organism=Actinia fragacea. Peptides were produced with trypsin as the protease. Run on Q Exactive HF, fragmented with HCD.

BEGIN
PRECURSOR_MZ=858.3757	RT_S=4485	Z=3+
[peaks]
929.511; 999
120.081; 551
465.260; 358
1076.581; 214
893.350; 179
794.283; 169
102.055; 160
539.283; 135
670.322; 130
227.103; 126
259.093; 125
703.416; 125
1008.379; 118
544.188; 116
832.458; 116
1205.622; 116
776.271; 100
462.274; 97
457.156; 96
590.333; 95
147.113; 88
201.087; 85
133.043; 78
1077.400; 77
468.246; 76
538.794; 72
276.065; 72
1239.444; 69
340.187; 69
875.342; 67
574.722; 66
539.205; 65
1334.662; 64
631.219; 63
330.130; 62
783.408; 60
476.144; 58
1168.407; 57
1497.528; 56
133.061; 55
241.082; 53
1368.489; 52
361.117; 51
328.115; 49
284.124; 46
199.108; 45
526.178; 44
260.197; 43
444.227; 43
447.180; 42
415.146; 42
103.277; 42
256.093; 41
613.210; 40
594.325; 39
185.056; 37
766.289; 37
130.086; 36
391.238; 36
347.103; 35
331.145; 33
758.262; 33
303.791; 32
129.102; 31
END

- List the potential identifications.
  SPDDESYVDC[+57.0215]AEEFPEIQAMIK
ID confidence: almost certain

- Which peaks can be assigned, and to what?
  102.055 E immonium
120.081 F immonium
129.102 y_1-H2O
130.086 y_1-NH3
133.043 C(cam) immonium
147.113 y_1
199.108 int. PE-CO
201.087 int. AE
227.103 int. PE
241.082 int. EE-H2O
259.093 int. EE
260.197 y_2
276.065 int. DC[+57.0215]
328.115 int. PDD
330.130 int. AEE
331.145 int. QAM
340.187 int. PEI
347.103 int. DC[+57.0215]A
361.117 int. C[+57.0215]AE
391.238 y_3
415.146 b_4
444.227 int. IQAM
457.156 int. PDDE
462.274 y_4
465.260 y_8++
468.246 int. PEIQ
476.144 int. DC[+57.0215]AE
526.178 b_5-H2O
538.794 y_9++
539.283 int. PEIQA
544.188 b_5
590.333 y_5
613.210 b_6-H2O
631.219 b_6
670.322 int. PEIQAM
703.416 y_6
766.289 a_7
776.271 b_7-H2O
794.283 b_7
832.458 y_7
875.342 b_8-H2O
893.350 b_8
929.511 y_8
1008.379 b_9
1076.581 y_9
1168.407 b_10
1205.622 y_10
1239.444 b_11
1334.662 y_11
1368.489 b_12
1497.528 b_13

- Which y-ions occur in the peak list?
  y1, y2, y3, y4, y5, y6, y7, y8, y9, y10 and y11.

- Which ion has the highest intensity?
  The peak at m/z 929.511 is assigned to y_8, which represents the last 8 residues (PEIQAMIK), charge 1+.